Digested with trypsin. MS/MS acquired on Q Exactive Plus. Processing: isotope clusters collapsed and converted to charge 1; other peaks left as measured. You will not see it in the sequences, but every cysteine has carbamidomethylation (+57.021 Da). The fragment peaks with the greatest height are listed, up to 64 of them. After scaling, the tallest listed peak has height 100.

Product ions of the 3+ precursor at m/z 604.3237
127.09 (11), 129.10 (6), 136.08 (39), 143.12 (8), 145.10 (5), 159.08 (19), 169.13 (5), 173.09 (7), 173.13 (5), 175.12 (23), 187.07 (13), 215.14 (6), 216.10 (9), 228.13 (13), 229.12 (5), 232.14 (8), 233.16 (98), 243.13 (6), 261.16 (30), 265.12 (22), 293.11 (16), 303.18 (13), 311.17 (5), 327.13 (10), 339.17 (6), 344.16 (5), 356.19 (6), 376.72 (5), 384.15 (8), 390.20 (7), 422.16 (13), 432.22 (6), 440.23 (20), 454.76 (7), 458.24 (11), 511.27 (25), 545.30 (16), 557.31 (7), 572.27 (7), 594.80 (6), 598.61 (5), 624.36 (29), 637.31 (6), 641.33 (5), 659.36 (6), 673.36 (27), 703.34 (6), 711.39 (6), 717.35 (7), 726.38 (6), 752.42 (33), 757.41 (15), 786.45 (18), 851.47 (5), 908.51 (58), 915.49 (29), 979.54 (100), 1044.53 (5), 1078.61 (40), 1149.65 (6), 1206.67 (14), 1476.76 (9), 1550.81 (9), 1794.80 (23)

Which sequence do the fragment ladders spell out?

Precursor neutral mass is 1809.949 Da (m/z 604.3237, charge state 3+).

y ladder (C-terminus first), start = water + proton (19.018):
y1 175.12: +156.10 = R
y2 232.14: +57.02 = G
y3 303.18: +71.04 = A
y4 440.23: +137.05 = H
y5 511.27: +71.04 = A
y6 624.36: +113.09 = L/I
y7 752.42: +128.06 = Q
y(n) 908.51: +156.09 = possibly R, or G + V
y(n) 979.54: +71.03 = A
y(n) 1078.61: +99.07 = V
y(n) 1149.65: +71.04 = A
y(n) 1206.67: +57.02 = G
y(n) 1550.81: +344.14 = residues left unassigned
From: last y ion; to: whole peptide (MH+); difference: 260.15 = possibly F + L/I

b ladder, read from the N-terminal end, beginning with a proton (1.007):
b2 261.16: +260.15 = possibly F + L/I
b3 390.20: +129.04 = E

b 390.20 plus y 1206.67 differs from the neutral mass plus two protons by 215.09 = possibly N + T, or Q + S

Reading, N- to C-terminus: <gap 260.15>E<gap 215.09>GAVA<gap 156.09>QLAHAGR (unresolved stretches are given as masses). Leu and Ile weigh the same, so both are written L.

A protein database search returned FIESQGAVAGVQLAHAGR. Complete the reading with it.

260.15: FI, 260.152 by calculation
215.09: SQ, 215.091 by calculation
156.09: GV, 156.090 by calculation
Total: 1809.949 Da calculated, 1809.949 Da from the precursor.

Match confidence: 99%
Matched peaks: 979.54 [y10] | 233.16 [a2] | 908.51 [y9] | 1078.61 [y11] | 752.42 [y7] | 261.16 [b2] | 624.36 [y6] | 511.27 [y5] | 175.12 [y1] | 440.23 [y4] | 1206.67 [y13] | 303.18 [y3] | 228.13 [internal VQ] | 1550.81 [y16] | 216.10 [internal SQ] | 232.14 [y2] | 390.20 [b3] | 454.76 [y9++] | 215.14 [internal IE-CO] | 659.36 [y14-NH3++] | 243.13 [internal IE] | 1149.65 [y12] | 356.19 [internal QGAV] | 711.39 [y15++] | 376.72 [y7++] | 344.16 [internal SQGA]